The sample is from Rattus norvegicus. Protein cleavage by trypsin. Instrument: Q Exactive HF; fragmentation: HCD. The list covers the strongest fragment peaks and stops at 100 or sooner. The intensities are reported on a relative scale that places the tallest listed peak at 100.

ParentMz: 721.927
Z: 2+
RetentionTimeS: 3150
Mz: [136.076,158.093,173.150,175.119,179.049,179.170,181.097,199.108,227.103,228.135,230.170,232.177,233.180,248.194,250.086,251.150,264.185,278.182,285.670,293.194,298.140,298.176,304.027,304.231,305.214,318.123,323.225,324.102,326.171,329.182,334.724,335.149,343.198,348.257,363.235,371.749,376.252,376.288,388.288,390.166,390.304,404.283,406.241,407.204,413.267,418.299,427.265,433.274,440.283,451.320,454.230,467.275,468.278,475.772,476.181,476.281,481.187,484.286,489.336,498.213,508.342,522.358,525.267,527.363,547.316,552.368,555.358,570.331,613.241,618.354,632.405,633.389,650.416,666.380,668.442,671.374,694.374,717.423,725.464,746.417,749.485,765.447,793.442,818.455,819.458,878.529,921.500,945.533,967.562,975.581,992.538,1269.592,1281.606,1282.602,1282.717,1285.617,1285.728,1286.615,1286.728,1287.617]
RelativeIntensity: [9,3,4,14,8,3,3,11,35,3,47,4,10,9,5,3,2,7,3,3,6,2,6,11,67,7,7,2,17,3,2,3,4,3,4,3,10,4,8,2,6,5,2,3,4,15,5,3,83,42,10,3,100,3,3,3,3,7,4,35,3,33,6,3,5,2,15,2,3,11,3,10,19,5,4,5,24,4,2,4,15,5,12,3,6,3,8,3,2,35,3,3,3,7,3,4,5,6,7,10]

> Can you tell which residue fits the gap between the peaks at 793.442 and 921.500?
It works out to 128.058, which fits glutamine (Q) (residue mass 128.059).

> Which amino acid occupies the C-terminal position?
Lysine, K.

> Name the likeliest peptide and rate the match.
(+304.21)-YPEVQAK(+304.21), probability 0.99

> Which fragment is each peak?
468.278 is b1, 440.283 is a1, 305.214 is intact tag, 451.320 is y1, 227.103 is int PE, 975.581 is y6, 522.358 is y2, 694.374 is b3, 650.416 is y3, 326.171 is int PEV, 749.485 is y4, 793.442 is b4, 199.108 is int PE-28, 454.230 is int PEVQ, 633.389 is y3-17, 136.076 is immonium Y, 921.500 is b5, 525.267 is int PEVQA, 666.380 is a3, 765.447 is a4, 547.316 is b2-18, 632.405 is y3-18, 878.529 is y5, 992.538 is b6, 228.135 is int VQ

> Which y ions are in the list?
y1, y2, y3, y4, y5 and y6.

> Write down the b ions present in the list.
b1, b3, b4, b5 and b6.